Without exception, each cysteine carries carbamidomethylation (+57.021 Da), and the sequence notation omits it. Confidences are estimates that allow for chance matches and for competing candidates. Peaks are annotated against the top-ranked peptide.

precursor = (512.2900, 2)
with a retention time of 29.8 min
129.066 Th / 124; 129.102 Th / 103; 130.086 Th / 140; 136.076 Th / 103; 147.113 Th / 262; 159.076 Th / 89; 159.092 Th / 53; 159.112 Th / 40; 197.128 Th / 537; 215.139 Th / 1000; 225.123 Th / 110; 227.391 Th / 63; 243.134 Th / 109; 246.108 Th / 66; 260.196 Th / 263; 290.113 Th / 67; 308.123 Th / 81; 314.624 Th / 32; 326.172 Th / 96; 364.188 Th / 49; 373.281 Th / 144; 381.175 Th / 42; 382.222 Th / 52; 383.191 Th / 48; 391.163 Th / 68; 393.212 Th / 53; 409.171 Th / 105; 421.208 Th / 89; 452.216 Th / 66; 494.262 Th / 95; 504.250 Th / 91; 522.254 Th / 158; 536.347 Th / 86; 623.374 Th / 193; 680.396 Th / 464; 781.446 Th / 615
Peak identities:
| m/z | ion |
|---|---|
| 129.102 | y1-H2O |
| 130.086 | y1-NH3 |
| 136.076 | imm. Y |
| 147.113 | y1 |
| 159.076 | internal TG |
| 215.139 | a2 |
| 225.123 | b2-H2O |
| 243.134 | b2 |
| 246.108 | internal TGS |
| 260.196 | y2 |
| 290.113 | internal GSY-H2O |
| 308.123 | internal GSY |
| 326.172 | b3-H2O |
| 364.188 | internal SYI |
| 373.281 | y3 |
| 382.222 | y7-H2O^2+ |
| 383.191 | b4-H2O |
| 409.171 | internal TGSY |
| 421.208 | internal GSYI |
| 536.347 | y4 |
| 623.374 | y5 |
| 680.396 | y6 |
| 781.446 | y7 |
Peptide candidates:
1. EITGSYIIK | confident
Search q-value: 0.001; Species: Saccharomyces cerevisiae; Measured neutral mass: 1022.565 Da

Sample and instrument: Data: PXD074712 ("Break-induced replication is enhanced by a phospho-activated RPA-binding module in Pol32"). Species in the dataset: Escherichia coli and Saccharomyces cerevisiae. Recorded for this sample: material: recombinant Trx-Pol32 RBM (aa 248-264) fusion protein expressed in E. coli; treatment: in vitro kinase reaction with TAP-tagged Cdc5. The protease used was trypsin. For these measurements the instrument was Orbitrap Exploris 480 and fragmentation was done by HCD.